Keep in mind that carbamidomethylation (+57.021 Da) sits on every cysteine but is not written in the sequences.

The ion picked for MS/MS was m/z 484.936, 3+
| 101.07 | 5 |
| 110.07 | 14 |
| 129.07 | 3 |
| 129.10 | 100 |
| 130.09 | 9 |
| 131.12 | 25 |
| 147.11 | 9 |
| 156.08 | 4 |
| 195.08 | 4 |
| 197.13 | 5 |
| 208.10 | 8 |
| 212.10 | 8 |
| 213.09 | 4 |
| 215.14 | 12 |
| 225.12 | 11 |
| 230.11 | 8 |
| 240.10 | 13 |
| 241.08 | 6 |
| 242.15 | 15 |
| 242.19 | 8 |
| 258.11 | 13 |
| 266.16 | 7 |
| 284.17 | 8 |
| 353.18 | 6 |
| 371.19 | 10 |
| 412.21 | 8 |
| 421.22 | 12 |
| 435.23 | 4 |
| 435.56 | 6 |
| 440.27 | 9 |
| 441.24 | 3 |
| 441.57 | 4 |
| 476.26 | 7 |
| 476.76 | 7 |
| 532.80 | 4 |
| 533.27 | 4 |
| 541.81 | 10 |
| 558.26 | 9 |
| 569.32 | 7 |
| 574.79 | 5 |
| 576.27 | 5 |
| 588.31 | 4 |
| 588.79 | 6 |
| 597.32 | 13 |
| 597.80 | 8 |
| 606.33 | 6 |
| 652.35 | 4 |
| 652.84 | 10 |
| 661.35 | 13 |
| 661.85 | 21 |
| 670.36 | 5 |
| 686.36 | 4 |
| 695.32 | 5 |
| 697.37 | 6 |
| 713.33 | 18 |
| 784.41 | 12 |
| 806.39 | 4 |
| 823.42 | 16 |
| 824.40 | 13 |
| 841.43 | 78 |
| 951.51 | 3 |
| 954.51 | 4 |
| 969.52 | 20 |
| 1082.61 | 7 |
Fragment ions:
immonium Q	101.07
immonium H	110.07
y_1-18	129.10
y_1-17	130.09
y_1	147.11
b_2-17	225.12
QE-28 internal	230.11
QE-18 internal	240.10
b_2	242.15
LK internal	242.19
QE internal	258.11
y_2-18	266.16
y_2	284.17
b_3-18	353.18
b_3	371.19
y_7-18^2	412.21
y_7^2	421.22
y_3	440.27
y_8-18^2	476.26
y_8-17^2	476.76
y_9-18^2	532.80
y_9^2	541.81
y_4	569.32
y_10-18^2	597.32
y_10^2	606.33
y_11-18^2	661.35
y_11-17^2	661.85
y_11^2	670.36
y_5	697.37
y_6	784.41
y_7-18	823.42
y_7-17	824.40
y_7	841.43
y_8-18	951.51
y_8	969.52
y_9	1082.61
Call: IQELKGSQERHK (high, 99%)
Elemental formula: C61H105N21O20
Explained intensity: 74%
Bonds covered: 11 of 11
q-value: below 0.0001

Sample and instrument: Species: Mus musculus. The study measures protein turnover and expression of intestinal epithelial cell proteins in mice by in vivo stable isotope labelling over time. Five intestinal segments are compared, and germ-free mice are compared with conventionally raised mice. The digest was prepared with trypsin. Ion dissociation was performed by HCD.